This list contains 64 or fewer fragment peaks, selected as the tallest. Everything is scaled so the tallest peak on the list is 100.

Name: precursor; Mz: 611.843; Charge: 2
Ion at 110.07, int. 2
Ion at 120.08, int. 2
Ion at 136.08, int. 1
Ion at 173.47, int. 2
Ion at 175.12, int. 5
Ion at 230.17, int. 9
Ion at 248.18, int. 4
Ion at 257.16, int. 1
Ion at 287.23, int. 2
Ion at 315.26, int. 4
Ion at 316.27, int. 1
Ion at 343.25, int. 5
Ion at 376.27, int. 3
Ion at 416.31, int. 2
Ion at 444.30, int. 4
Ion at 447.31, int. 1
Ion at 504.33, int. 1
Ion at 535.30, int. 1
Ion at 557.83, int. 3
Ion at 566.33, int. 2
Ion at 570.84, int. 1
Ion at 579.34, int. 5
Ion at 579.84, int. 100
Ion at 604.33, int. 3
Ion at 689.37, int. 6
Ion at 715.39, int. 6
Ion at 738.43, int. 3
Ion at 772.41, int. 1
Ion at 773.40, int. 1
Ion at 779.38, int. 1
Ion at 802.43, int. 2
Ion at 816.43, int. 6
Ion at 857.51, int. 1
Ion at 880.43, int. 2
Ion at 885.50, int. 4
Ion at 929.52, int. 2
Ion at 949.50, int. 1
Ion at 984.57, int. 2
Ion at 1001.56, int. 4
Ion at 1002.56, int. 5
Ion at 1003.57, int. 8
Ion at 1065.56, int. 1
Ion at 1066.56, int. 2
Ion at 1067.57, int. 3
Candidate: (tmt)-ITPM(ox)GGFVR
Reliability: good
Elemental formula: C52[13C]4H92N13[15N]O14S; Theoretical neutral mass: 1221.6743 Da; Cleavages seen: 6 of 8; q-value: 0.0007; Taxon: Chaetomium thermophilum; Observed mass: 1221.671 Da; Order not fixed by the main ion series: P3-M4
Interpreted peaks: y_1+ +R at 175.12 | y_5+ at 535.30 | y_7+ +PM(ox) at 779.38 | y_8+ +T at 880.43 | b_1+ +(tmt)-I at 343.25 | b_2+ +T at 444.30 | b_6+ at 802.43 | b_7+ +F at 949.50 | y_2-NH3+ at 257.16 | y_7-CH4SO+ at 715.39 | y_8-CH4SO+ at 816.43 | b_6-CH4SO+ at 738.43 | b_7-CH4SO+ at 885.50 | b_8-CH4SO+ at 984.57 | a_1+ at 315.26 | a_2+ at 416.31 | precursor-CH4SO++ at 579.84 | immonium F at 120.08 | cleaved tag at 230.17

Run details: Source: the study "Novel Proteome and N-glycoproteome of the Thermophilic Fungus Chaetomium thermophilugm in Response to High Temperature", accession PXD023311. The sample under study is from Thermochaetoides thermophila. Recorded for this sample: strain: CGMCC 3.17990; material: mycelium; medium: CCM medium; time: 3 days growth; temperature: 30, 50 and 55 °C mixed in one TMT set; fraction: 18. Digestion enzyme: trypsin. Which instrument and fragmentation? Q Exactive Plus and HCD.